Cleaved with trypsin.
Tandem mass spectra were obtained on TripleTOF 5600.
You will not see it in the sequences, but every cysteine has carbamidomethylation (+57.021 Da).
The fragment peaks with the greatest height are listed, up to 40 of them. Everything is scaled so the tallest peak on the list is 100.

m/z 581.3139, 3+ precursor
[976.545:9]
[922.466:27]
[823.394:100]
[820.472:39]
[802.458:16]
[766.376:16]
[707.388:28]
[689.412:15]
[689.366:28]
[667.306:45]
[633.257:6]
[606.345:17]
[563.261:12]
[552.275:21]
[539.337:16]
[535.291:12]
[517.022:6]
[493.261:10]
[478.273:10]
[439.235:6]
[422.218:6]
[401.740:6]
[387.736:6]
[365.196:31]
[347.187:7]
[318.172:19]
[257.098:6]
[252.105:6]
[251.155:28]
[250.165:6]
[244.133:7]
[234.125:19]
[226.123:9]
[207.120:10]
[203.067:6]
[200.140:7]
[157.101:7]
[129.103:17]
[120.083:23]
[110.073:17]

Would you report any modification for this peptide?
No modification to report.

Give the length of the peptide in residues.
Residue count: 17.

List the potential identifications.
IHNIGATLVGVDSFGNK, 99%

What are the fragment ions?
318.172 y3+ +GNK | 552.275 y5+ +SF | 667.306 y6+ +D | 766.376 y7+ +V | 823.394 y8+ +G | 922.466 y9+ +V | 689.366 y14++ | 365.196 b3+ +IHN | 478.273 b4+ +I | 535.291 b5+ +G | 606.345 b6+ +A | 707.388 b7+ +T | 820.472 b8+ +L | 976.545 b10+ +VG | 129.103 y1-H2O+ | 244.133 y2-NH3+ | 347.187 b3-H2O+ | 802.458 b8-H2O+ | 401.740 b8-H2O++ | 203.067 int DS | 422.218 int HNIG | 110.073 imm(H) | 120.083 imm(F)

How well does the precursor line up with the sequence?
That is an error of +2.3 ppm, since the calculated m/z is 581.3126.